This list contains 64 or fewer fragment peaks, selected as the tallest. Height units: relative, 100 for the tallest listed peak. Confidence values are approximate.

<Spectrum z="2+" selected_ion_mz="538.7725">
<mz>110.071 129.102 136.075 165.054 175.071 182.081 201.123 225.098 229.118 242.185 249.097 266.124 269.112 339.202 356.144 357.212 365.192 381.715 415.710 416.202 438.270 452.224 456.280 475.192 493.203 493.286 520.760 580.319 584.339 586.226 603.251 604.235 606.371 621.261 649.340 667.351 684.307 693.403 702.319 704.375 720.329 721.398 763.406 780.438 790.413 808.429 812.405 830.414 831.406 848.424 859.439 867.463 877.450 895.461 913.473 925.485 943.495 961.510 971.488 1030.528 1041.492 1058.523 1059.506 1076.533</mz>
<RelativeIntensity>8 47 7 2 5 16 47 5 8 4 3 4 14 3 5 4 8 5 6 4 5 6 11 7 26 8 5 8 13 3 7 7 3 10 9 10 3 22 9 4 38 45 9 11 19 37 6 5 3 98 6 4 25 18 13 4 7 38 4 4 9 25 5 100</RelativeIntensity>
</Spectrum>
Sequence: DLKVQHSSY (0.99)
Elemental formula: C47H73N13O16; Calculated mass: 1075.5298 Da; Mass error: +0.6 ppm; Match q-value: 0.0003
Ions assigned: 110.07 is H immonium; 136.08 is Y immonium; 175.07 is SS internal; 182.08 is y1; 201.12 is a2; 225.10 is HS internal; 229.12 is b2; 242.19 is LK internal; 266.12 is QH internal; 269.11 is y2; 339.20 is b3-H2O; 356.14 is y3; 357.21 is b3; 365.19 is VQH internal; 415.71 is y7-H2O 2+; 416.20 is y7-NH3 2+; 438.27 is b4-H2O; 452.22 is VQHS internal; 456.28 is b4; 475.19 is y4-H2O; 493.20 is y4; 493.29 is KVQH internal; 584.34 is b5; 603.25 is y5-H2O; 604.24 is y5-NH3; 621.26 is y5; 693.40 is a6; 702.32 is y6-H2O; 704.38 is b6-NH3; 720.33 is y6; 721.40 is b6; 780.44 is a7; 790.41 is b7-H2O; 808.43 is b7; 830.41 is y7-H2O; 848.42 is y7; 867.46 is a8; 877.45 is b8-H2O; 895.46 is b8; 943.50 is y8-H2O; 961.51 is y8; 1076.53 is precursor

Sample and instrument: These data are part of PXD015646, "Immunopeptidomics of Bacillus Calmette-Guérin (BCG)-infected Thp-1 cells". Sample details: organism: Homo sapiens infected with Mycobacterium bovis BCG; strain: THP-1; material: macrophage-like cells (PMA-differentiated); treatment: infection with BCG-GFP; extract: HLA class I-bound peptides (W6/32 immunoprecipitation); fraction: pooled odd HPLC fractions. Undigested sample; no protease applied. What were the spectra measured on? Orbitrap Fusion Lumos.